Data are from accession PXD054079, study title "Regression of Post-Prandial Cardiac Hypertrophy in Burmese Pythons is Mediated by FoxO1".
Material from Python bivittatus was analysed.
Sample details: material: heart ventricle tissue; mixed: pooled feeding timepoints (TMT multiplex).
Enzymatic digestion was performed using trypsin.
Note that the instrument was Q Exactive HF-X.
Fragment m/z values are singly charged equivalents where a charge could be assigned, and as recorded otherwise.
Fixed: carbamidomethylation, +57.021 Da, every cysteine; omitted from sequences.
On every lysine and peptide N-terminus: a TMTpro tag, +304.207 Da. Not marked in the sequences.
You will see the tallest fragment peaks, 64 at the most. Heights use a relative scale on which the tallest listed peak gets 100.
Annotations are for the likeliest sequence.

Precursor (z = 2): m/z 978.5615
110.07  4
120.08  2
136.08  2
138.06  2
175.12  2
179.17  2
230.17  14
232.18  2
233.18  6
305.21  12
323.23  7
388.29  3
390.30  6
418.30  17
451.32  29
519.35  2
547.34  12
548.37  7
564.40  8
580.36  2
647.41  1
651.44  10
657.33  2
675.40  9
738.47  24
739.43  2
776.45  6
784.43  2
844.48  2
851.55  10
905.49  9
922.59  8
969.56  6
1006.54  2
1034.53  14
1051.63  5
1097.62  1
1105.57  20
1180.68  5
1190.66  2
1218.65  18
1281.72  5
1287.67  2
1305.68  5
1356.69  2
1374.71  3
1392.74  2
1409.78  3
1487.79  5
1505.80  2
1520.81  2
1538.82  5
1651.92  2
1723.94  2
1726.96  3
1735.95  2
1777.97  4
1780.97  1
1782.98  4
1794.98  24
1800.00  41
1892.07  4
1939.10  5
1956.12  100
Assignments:
451.32	y1+ +K
564.40	y2+ +L
651.44	y3+ +S
738.47	y4+ +S
851.55	y5+ +I
922.59	y6+ +A
1051.63	y7+ +E
1180.68	y8+ +E
1281.72	y9+ +T
1409.78	y10+ +Q
1538.82	y11+ +E
418.30	b1+ +L
547.34	b2+ +E
675.40	b3+ +Q
776.45	b4+ +T
905.49	b5+ +E
1034.53	b6+ +E
1105.57	b7+ +A
1218.65	b8+ +I
1305.68	b9+ +S
1505.80	b11+ +SL
1520.81	y11-H2O+
1287.67	b9-H2O+
1374.71	b10-H2O+
1487.79	b11-H2O+
390.30	a1+
519.35	a2+
647.41	a3+
1006.54	a6+
1190.66	a8+
969.56	prec-H2O++
1956.12	prec+
305.21	whole tag
Candidate peptides:
  LEQTEEAISSLK [confident, 99%]
Elemental formula: C73[13C]14H148N16[15N]4O29; Monoisotopic mass: 1955.1072 Da; Precursor error: +0.6 ppm; Backbone bonds with an ion: 11 of 11; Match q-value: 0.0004; Order taken from the database: none